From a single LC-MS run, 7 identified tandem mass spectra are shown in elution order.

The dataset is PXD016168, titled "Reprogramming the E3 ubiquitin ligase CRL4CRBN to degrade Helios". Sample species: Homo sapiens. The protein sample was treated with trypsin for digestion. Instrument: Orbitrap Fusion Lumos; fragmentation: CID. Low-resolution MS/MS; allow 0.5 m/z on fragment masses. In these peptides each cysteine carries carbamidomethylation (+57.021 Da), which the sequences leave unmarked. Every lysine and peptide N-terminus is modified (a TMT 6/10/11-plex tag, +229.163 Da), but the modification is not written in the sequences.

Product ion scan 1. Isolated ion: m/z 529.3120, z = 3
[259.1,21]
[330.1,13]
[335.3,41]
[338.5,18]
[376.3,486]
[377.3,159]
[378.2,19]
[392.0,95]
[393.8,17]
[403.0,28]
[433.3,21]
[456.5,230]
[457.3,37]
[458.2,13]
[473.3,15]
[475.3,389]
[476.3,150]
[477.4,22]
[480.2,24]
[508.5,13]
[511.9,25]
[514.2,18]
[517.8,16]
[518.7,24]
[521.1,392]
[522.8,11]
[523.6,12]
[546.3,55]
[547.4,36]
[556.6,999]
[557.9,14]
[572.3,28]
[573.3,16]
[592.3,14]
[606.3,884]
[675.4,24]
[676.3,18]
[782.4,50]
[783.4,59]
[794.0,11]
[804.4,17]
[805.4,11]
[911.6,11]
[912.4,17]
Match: VENPLEEAVK
Reliability: 99%
Calculated monoisotopic mass: 1584.9129 Da
Cleavages seen: 6 of 9
Protein: N-alpha-acetyltransferase 16, NatA auxiliary subunit (NAA16, Q6N069)
Species: Homo sapiens
Assignments:
  376.3 y1
  475.3 y2
  546.3 y3
  675.4 y4
  804.4 y5
  403.0 y5++
  572.3 b3
  782.4 b5
  392.0 b5++
  456.5 b6++
  521.1 b7++
  556.6 b8++
  606.3 b9++
  457.3 y2-H2O
  511.9 b7-H2O++
  377.3 y1 13C
  476.3 y2 13C
  805.4 y5 13C

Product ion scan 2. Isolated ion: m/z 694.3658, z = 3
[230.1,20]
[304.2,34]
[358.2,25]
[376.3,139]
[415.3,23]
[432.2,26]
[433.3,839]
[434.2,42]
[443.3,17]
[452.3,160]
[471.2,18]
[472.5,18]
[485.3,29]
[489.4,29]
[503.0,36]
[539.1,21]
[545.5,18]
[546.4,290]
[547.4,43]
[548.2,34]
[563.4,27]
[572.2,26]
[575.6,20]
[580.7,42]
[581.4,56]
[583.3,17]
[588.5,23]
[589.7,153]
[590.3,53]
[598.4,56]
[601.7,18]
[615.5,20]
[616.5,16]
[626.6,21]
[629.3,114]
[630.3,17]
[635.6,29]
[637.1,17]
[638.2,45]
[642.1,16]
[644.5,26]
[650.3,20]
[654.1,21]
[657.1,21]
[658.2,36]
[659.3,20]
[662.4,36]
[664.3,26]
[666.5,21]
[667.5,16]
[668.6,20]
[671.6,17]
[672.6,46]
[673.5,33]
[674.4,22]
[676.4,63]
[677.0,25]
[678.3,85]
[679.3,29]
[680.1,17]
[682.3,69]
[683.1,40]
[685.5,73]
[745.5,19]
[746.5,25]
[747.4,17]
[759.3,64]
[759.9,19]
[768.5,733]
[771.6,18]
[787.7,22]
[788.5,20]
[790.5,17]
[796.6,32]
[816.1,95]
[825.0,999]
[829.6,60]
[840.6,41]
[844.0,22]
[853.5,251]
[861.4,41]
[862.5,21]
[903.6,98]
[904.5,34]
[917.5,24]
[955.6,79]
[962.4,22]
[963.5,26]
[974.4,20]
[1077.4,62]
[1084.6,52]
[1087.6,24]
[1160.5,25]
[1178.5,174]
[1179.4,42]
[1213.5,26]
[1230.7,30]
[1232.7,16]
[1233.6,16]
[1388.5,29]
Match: GSNEEDTDTPLFIGK
Reliability: 99%
Calculated monoisotopic mass: 2080.0730 Da
Cleavages seen: 8 of 14
Protein: Structural maintenance of chromosomes flexible hinge domain-containing protein 1 (SMCHD1, A6NHR9)
Species: Homo sapiens
Assignments:
  376.3 y1
  433.3 y2
  546.4 y3
  903.6 y6
  452.3 y6++
  503.0 y7++
  861.4 b6
  962.4 b7
  1077.4 b8
  1178.5 b9
  589.7 b9++
  1388.5 b11
  768.5 b12++
  825.0 b13++
  853.5 b14++
  415.3 y2-H2O
  676.4 y4-NH3
  1160.5 b9-H2O
  629.3 b10-H2O++
  816.1 b13-H2O++
  434.2 y2 13C
  547.4 y3 13C
  862.5 b6 13C
  904.5 y6 13C
  1179.4 b9 13C

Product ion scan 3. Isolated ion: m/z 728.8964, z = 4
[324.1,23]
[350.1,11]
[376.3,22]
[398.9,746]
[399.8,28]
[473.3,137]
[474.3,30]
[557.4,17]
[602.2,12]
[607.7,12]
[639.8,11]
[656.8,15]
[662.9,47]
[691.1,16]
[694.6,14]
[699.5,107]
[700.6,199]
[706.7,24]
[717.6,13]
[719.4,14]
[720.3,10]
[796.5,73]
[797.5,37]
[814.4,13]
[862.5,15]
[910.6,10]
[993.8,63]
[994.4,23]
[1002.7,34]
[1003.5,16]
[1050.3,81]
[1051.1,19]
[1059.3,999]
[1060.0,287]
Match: ADTTTPTTIDPIHEPPSLPPEPK
Reliability: 90%
Calculated monoisotopic mass: 2911.5584 Da
Cleavages seen: 5 of 22
Protein: Bromodomain-containing protein 4 (BRD4, O60885)
Species: Homo sapiens
Assignments:
  376.3 y1
  473.3 y2
  699.5 y4
  796.5 y5
  398.9 y5++
  1002.7 b17++
  1059.3 b18++
  993.8 b17-H2O++
  1050.3 b18-H2O++
  474.3 y2 13C

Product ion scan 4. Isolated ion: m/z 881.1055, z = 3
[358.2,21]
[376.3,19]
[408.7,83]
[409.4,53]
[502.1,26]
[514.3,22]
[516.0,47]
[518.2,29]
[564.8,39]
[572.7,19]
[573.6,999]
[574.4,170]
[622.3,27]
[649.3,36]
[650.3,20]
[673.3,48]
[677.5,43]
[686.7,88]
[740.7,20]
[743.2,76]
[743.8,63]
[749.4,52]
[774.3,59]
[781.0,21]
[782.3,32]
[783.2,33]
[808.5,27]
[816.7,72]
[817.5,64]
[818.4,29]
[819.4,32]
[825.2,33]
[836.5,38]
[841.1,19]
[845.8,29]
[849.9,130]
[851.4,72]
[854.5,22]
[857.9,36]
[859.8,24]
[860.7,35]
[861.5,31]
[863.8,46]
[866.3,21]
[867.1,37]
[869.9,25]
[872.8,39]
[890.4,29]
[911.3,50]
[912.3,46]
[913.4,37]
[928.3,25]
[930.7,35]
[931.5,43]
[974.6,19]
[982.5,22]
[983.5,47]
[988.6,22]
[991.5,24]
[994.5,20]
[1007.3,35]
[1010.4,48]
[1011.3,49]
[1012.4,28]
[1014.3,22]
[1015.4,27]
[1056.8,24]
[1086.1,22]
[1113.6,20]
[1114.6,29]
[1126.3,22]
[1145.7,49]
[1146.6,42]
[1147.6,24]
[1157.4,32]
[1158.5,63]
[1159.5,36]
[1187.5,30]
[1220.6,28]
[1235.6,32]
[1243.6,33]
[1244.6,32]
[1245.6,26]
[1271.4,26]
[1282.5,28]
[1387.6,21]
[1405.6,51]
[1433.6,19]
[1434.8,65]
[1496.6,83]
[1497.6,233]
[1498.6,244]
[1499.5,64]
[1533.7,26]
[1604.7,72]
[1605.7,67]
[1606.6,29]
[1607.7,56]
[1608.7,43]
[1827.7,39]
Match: KNDTLDPELFVECTECGR
Reliability: 99%
Calculated monoisotopic mass: 2640.2929 Da
Cleavages seen: 8 of 17
Protein: Histone acetyltransferase p300 (EP300, Q09472)
Species: Homo sapiens
Assignments:
  622.3 y5
  782.3 y6
  911.3 y7
  1010.4 y8
  1157.4 y9
  1496.6 y12
  408.7 b3++
  1145.7 b6
  573.6 b6++
  686.7 b8++
  930.7 b12++
  1146.6 b6 13C

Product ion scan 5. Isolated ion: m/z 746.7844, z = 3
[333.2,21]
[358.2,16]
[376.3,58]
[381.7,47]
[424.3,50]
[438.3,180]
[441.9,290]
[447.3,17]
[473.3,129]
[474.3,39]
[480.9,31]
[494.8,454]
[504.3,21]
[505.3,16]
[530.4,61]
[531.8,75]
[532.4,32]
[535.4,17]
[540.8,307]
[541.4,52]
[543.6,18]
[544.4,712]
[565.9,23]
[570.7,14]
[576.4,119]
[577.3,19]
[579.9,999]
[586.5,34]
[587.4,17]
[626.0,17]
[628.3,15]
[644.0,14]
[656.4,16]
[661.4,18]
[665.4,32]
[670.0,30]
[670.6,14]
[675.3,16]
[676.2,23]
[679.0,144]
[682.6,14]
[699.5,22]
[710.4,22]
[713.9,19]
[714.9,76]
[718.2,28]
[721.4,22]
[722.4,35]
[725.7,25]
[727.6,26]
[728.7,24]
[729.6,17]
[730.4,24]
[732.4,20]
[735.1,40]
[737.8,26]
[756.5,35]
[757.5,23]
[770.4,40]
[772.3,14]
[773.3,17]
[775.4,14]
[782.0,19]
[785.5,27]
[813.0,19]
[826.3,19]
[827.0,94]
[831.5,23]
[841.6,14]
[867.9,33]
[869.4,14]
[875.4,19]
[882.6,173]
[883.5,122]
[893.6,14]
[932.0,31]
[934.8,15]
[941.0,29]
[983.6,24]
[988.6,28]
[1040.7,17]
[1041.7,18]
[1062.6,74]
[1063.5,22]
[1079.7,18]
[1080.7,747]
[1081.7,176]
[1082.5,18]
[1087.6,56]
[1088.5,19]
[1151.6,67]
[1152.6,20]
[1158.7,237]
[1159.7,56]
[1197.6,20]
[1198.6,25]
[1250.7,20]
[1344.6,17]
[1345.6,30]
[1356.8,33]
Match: HSPNPLLVAPTPPALQK
Reliability: 99%
Calculated monoisotopic mass: 2237.3302 Da
Cleavages seen: 11 of 16
Protein: Histone-lysine N-methyltransferase, H3 lysine-79 specific (DOT1L, Q8TEK3)
Species: Homo sapiens
Assignments:
  376.3 y1
  504.3 y2
  785.5 y5
  882.6 y6
  441.9 y6++
  983.6 y7
  1080.7 y8
  540.8 y8++
  1151.6 y9
  576.4 y9++
  1250.7 y10
  665.4 b4
  333.2 b4++
  381.7 b5++
  438.3 b6++
  988.6 b7
  494.8 b7++
  1087.6 b8
  544.4 b8++
  1158.7 b9
  579.9 b9++
  1356.8 b11
  679.0 b11++
  727.6 b12++
  867.9 b15++
  932.0 b16++
  1062.6 y8-H2O
  883.5 y6 13C
  1063.5 y8-H2O 13C
  1081.7 y8 13C
  1088.5 b8 13C
  1152.6 y9 13C
  1159.7 b9 13C

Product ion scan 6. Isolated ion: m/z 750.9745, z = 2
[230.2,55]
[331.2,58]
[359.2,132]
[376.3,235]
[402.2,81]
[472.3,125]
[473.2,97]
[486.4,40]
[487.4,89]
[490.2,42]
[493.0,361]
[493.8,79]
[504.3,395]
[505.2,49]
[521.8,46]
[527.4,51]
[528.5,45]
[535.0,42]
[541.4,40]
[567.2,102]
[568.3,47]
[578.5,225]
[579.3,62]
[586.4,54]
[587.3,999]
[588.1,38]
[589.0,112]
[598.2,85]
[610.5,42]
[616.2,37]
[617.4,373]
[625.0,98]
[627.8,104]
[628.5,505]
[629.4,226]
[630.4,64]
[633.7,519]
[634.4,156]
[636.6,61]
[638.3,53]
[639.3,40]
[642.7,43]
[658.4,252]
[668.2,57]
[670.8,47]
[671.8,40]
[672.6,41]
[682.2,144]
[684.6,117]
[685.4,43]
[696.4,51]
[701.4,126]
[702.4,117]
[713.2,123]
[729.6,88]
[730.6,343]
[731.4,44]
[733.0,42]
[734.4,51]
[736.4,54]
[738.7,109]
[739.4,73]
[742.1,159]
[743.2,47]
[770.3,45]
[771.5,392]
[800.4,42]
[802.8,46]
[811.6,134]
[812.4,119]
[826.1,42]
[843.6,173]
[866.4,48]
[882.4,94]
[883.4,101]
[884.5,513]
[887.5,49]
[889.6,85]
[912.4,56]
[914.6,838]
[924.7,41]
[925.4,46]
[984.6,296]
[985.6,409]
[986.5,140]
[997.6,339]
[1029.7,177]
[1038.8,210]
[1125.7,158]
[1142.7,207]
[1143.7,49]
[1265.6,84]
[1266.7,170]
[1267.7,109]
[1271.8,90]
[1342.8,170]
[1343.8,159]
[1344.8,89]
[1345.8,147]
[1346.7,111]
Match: ELDALLIQK
Reliability: 99%
Calculated monoisotopic mass: 1499.9329 Da
Cleavages seen: 8 of 8
Protein: Protein PRR14L (PRR14L, Q5THK1)
Species: Homo sapiens
Assignments:
  376.3 y1
  504.3 y2
  617.4 y3
  730.6 y4
  843.6 y5
  914.6 y6
  1029.7 y7
  1142.7 y8
  359.2 b1
  472.3 b2
  587.3 b3
  658.4 b4
  771.5 b5
  884.5 b6
  997.6 b7
  1125.7 b8
  486.4 y2-H2O
  487.4 y2-NH3
  331.2 a1
  742.1 precursor-H2O++
  505.2 y2 13C
  588.1 b3 13C
  731.4 y4 13C
  1143.7 y8 13C

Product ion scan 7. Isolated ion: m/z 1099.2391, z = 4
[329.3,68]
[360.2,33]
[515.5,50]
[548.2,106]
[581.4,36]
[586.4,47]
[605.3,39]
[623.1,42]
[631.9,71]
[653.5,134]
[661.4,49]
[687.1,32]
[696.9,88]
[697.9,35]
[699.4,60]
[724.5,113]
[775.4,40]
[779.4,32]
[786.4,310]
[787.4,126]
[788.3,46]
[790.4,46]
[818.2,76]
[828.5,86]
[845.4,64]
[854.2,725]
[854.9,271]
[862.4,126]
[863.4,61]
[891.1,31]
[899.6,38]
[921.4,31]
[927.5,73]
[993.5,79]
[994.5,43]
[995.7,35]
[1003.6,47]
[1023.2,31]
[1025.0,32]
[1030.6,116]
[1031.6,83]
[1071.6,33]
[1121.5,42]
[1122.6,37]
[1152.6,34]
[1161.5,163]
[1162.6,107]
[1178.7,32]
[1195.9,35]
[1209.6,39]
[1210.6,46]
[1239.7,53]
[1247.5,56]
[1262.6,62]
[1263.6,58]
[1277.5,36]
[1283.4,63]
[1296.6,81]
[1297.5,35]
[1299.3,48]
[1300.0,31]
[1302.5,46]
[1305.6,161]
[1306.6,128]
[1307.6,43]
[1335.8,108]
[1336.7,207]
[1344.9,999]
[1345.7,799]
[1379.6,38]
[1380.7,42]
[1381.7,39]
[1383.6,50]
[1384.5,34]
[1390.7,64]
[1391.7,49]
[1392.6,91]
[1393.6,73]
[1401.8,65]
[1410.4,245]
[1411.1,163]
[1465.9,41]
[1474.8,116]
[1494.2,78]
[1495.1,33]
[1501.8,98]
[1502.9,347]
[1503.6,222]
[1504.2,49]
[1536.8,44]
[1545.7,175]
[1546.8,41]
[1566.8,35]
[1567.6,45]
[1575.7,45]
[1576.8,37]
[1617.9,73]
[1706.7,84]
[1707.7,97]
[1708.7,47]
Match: VPGSSEPFMTQGQMPNSSMQDMYNQSPSGAMSNLGMGQR
Reliability: 99%
Calculated monoisotopic mass: 4392.9203 Da
Cleavages seen: 19 of 38
Protein: AT-rich interactive domain-containing protein 1B (ARID1B, Q8NFD5)
Species: Homo sapiens
Assignments:
  360.2 y3
  548.2 y5
  661.4 y6
  775.4 y7
  862.4 y8
  993.5 y9
  1121.5 y11
  1305.6 y13
  653.5 y13++
  1392.6 y14
  696.9 y14++
  1344.9 y25++
  1410.4 y26++
  1502.9 y28++
  1566.8 y29++
  329.3 b1
  786.4 b6
  1030.6 b8
  1161.5 b9
  1262.6 b10
  1390.7 b11
  724.5 b12++
  1575.7 b13
  1706.7 b14
  854.2 b14++
  1380.7 b23++
  1501.8 b25++
  845.4 y8-NH3
  1503.6 y15-NH3
  787.4 b6 13C
  863.4 y8 13C
  994.5 y9 13C
  1031.6 b8 13C
  1122.6 y11 13C
  1162.6 b9 13C
  1263.6 b10 13C
  1306.6 y13 13C
  1391.7 b11 13C
  1393.6 y14 13C
  1576.8 b13 13C
  1707.7 b14 13C